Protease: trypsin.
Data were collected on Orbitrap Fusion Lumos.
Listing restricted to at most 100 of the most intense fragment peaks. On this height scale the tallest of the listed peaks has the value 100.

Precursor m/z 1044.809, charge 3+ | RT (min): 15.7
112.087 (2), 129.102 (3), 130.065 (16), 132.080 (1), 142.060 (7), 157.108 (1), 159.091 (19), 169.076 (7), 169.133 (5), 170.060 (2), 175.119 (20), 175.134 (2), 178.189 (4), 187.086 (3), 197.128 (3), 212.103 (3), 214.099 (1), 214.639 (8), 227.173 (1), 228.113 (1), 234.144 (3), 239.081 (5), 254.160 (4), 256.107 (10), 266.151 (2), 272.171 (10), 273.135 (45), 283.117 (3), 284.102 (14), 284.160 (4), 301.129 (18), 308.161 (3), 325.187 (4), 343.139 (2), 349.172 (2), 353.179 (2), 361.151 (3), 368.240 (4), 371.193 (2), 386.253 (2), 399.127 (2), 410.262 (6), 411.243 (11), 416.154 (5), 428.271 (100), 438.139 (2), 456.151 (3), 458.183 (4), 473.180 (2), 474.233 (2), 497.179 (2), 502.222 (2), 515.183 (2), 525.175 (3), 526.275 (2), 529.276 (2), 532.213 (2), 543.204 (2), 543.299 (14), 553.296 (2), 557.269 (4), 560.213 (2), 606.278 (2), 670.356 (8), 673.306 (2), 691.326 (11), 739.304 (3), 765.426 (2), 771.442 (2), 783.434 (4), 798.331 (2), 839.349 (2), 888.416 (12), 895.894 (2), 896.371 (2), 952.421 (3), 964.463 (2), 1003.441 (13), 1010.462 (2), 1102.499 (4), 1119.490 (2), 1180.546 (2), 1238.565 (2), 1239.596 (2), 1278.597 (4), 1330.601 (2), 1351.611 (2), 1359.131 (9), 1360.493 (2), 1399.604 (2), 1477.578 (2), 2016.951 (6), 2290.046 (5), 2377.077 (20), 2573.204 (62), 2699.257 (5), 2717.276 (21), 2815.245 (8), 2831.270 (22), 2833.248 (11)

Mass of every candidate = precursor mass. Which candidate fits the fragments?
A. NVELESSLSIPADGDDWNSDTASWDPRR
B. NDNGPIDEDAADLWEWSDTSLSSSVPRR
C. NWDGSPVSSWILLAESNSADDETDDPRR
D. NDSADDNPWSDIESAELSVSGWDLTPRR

(C)

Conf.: 0.98
Fragment ions: imm(R-NH3) (112.087), y1-H2O (157.108), imm(W) (159.091), int. PV-CO (169.133), y1 (175.119), int. PV (197.128), y3^2 (214.639), int. IL (227.173), int. PR (254.160), int. SPV-H2O (266.151), a2 (273.135), b2-H2O (283.117), b2-NH3 (284.102), int. SPV (284.160), b2 (301.129), int. SSW-H2O (343.139), int. SSW (361.151), int. SPVS (371.193), b3-NH3 (399.127), y3-H2O (410.262), y3-NH3 (411.243), b3 (416.154), y3 (428.271), b4-NH3 (456.151), b4 (473.180), int. SSWI (474.233), y8^2 (502.222), y4-NH3 (526.275), a5 (532.213), y4 (543.299), int. PVSSW (557.269), b5 (560.213), int. PVSSWI (670.356), y13^2 (739.304), y15^2 (839.349), y7 (888.416), y16^2 (895.894), y17^2 (952.421), y8 (1003.441), y21-NH3^2 (1180.546), y22^2 (1238.565), y23-NH3^2 (1278.597), y24^2 (1330.601), y25^2 (1359.131), y18 (2016.951), y20 (2290.046), y21 (2377.077), y23 (2573.204), y25-H2O (2699.257), y25 (2717.276), y26-NH3 (2815.245)